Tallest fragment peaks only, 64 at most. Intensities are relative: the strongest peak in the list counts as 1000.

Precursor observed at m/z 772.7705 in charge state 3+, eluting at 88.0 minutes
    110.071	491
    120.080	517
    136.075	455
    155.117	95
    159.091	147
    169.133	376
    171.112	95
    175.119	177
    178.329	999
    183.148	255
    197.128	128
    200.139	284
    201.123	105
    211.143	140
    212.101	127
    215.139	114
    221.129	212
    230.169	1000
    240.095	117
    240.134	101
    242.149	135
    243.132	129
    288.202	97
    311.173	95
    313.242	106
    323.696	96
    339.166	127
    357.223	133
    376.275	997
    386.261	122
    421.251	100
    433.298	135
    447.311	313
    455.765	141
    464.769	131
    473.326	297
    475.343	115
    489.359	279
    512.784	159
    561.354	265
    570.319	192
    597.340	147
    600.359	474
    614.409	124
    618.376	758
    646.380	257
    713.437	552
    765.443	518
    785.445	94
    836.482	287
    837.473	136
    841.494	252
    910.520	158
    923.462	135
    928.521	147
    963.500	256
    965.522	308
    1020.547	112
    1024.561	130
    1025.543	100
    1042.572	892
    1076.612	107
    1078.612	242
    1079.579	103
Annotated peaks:
- 376.275: y1
- 447.311: y2
- 561.354: y3
- 618.376: y4
- 765.443: y5
- 836.482: y6
- 965.522: y7
- 1078.612: y8
- 600.359: b3
- 713.437: b4
- 841.494: b5
- 928.521: b6
- 1042.572: b7
- 910.520: b6-H2O
- 1024.561: b7-H2O
- 1025.543: b7-NH3
- 169.133: internal PV-CO
- 197.128: internal PV
- 212.101: internal NP
- 215.139: internal LE-CO
- 242.149: internal QL
- 243.132: internal LE
- 311.173: internal NPV
- 120.080: imm(F)
- 230.169: intact tag
Candidates, best first:
1. [TMT6plex]-EQLLQSNPVLEAFGNAK[TMT6plex] | confident, 99%
Chemical formula: C98[13C]8H172N24[15N]2O31 | Intensity explained: 55% | Backbone bonds with an ion: 13 of 16 | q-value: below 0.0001 | Residues whose order the peaks leave open: E1-L3, P8-V9

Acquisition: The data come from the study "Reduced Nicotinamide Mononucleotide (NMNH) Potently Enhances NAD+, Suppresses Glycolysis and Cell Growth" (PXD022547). The sample under study is from Homo sapiens. Sample conditions: material: cultured cells. Digestion was done with trypsin. These are HCD spectra acquired on Orbitrap Fusion Lumos.